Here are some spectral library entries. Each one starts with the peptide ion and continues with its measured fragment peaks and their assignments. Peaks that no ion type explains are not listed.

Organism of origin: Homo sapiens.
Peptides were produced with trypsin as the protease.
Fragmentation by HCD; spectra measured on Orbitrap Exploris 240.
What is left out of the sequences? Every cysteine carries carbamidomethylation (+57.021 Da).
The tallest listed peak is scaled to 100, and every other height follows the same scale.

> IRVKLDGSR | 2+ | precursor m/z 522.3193
Ion at 175.119, int. 26 y1 | Ion at 253.165, int. 31 b2-NH3 |
Ion at 270.192, int. 12 b2 | Ion at 319.172, int. 100 y3 |
Ion at 513.315, int. 16 precursor-H2O++ | Ion at 513.807, int. 57 precursor-NH3++ |
Ion at 675.378, int. 10 y6 | Ion at 725.465, int. 72 b6 |
Ion at 774.444, int. 25 y7
Estimated confidence: near certain

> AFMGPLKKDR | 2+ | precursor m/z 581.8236
Ion at 104.053, int. 31 imm M | Ion at 120.081, int. 73 imm F |
Ion at 155.081, int. 9 GP internal | Ion at 175.119, int. 100 y1 |
Ion at 191.118, int. 93 a2 | Ion at 219.113, int. 72 b2 |
Ion at 378.738, int. 27 y6++ | Ion at 407.250, int. 67 y7++ |
Ion at 418.241, int. 19 y3 | Ion at 472.770, int. 63 y8++ |
Ion at 756.469, int. 51 y6 | Ion at 813.493, int. 97 y7 |
Ion at 944.535, int. 60 y8
Estimated confidence: near certain

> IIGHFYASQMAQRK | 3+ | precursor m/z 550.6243
Ion at 101.071, int. 34 imm Q | Ion at 104.053, int. 27 imm M |
Ion at 110.071, int. 47 imm H | Ion at 120.081, int. 36 imm F |
Ion at 129.102, int. 76 y1-H2O | Ion at 136.076, int. 64 imm Y |
Ion at 199.180, int. 100 a2 | Ion at 308.173, int. 27 IGH internal |
Ion at 342.156, int. 62 GHF internal | Ion at 502.308, int. 85 y4 |
Ion at 615.307, int. 38 y10++ | Ion at 633.350, int. 92 y5 |
Ion at 712.349, int. 63 y12++ | Ion at 761.403, int. 31 y6 |
Ion at 768.891, int. 22 y13++ | Ion at 848.440, int. 33 y7 |
Ion at 919.480, int. 29 y8 | Ion at 1082.537, int. 42 y9 |
Ion at 1229.613, int. 32 y10
Estimated confidence: near certain

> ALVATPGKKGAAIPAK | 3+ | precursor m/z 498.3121
Ion at 129.102, int. 54 y1-H2O | Ion at 130.086, int. 14 y1-NH3 |
Ion at 143.118, int. 13 VA-CO internal | Ion at 147.113, int. 26 y1 |
Ion at 157.133, int. 100 a2 | Ion at 169.097, int. 8 PA internal |
Ion at 171.112, int. 20 VA internal | Ion at 173.092, int. 6 AT internal |
Ion at 185.128, int. 59 b2 | Ion at 185.164, int. 7 LV-CO internal |
Ion at 213.159, int. 6 LV internal | Ion at 218.149, int. 7 y2 |
Ion at 272.161, int. 5 VAT internal | Ion at 283.176, int. 13 PGK internal |
Ion at 284.196, int. 6 b3 | Ion at 297.192, int. 5 y3-H2O |
Ion at 315.202, int. 68 y3 | Ion at 519.326, int. 52 y11++ |
Ion at 569.851, int. 16 y12++ | Ion at 596.365, int. 17 y13-H2O++ |
Ion at 605.371, int. 18 y13++ | Ion at 627.380, int. 11 y7 |
Ion at 654.903, int. 28 y14++ | Ion at 755.477, int. 7 y8
Estimated confidence: near certain

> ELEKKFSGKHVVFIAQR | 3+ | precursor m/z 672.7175
Ion at 102.055, int. 11 a1 | Ion at 110.072, int. 25 imm H |
Ion at 175.119, int. 13 y1 | Ion at 209.139, int. 15 HV-CO internal |
Ion at 215.138, int. 34 a2 | Ion at 237.135, int. 15 HV internal |
Ion at 485.287, int. 33 y8++ | Ion at 487.294, int. 12 y4 |
Ion at 583.822, int. 23 b10-H2O++ | Ion at 628.367, int. 10 b5 |
Ion at 633.353, int. 26 b11-H2O++ | Ion at 634.362, int. 66 y5 |
Ion at 642.356, int. 16 b11++ | Ion at 666.711, int. 41 precursor-H2O+++ |
Ion at 682.881, int. 11 b12-H2O++ | Ion at 691.892, int. 9 b12++ |
Ion at 694.893, int. 20 y12++ | Ion at 733.437, int. 100 y6 |
Ion at 758.938, int. 26 y13++ | Ion at 822.984, int. 19 y14++ |
Ion at 832.503, int. 45 y7 | Ion at 887.509, int. 12 y15++ |
Ion at 969.552, int. 17 y8 | Ion at 1030.572, int. 10 b9-NH3
Estimated confidence: near certain

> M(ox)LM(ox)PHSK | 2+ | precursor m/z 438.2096
Ion at 110.072, int. 14 imm H | Ion at 129.102, int. 100 y1-H2O |
Ion at 130.086, int. 7 y1-NH3 | Ion at 147.113, int. 16 y1 |
Ion at 197.128, int. 9 b2-CH4SO | Ion at 216.135, int. 8 y2-H2O |
Ion at 233.131, int. 32 a2 | Ion at 234.144, int. 13 y2 |
Ion at 261.126, int. 12 b2 | Ion at 344.164, int. 15 b3-CH4SO |
Ion at 353.192, int. 8 y3-H2O | Ion at 371.202, int. 17 y3 |
Ion at 406.208, int. 14 precursor-CH4SO++ | Ion at 450.245, int. 10 y4-H2O |
Ion at 468.257, int. 35 y4 | Ion at 551.293, int. 7 y5-CH4SO |
Ion at 615.290, int. 12 y5 | Ion at 664.373, int. 6 y6-CH4SO
Estimated confidence: near certain